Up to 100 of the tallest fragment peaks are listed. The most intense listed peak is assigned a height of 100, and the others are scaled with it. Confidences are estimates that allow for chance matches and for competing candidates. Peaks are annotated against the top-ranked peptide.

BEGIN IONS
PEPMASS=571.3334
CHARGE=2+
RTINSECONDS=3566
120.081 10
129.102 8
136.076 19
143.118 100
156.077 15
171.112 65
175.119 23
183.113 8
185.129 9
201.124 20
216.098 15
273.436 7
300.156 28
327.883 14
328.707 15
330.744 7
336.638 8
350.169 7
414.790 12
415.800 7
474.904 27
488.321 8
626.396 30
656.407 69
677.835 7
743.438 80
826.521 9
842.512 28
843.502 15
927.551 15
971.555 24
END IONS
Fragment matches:
175.119: y1 +R
488.321: y4 +TVL
656.407: y6 +PA
328.707: y6++
743.438: y7 +S
842.512: y8 +V
971.555: y9 +E
171.112: b2 +GI
300.156: b3 +E
143.118: a2
183.113: int TV-H2O
201.124: int TV
Candidate sequences:
  GIEVSPATVLR	99%
Calculated mass: 1140.6503 Da | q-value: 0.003 | Observed mass: 1140.652 Da | Residues whose order the peaks leave open: G1-I2, P6-A7, T8-L10

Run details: Digest: trypsin.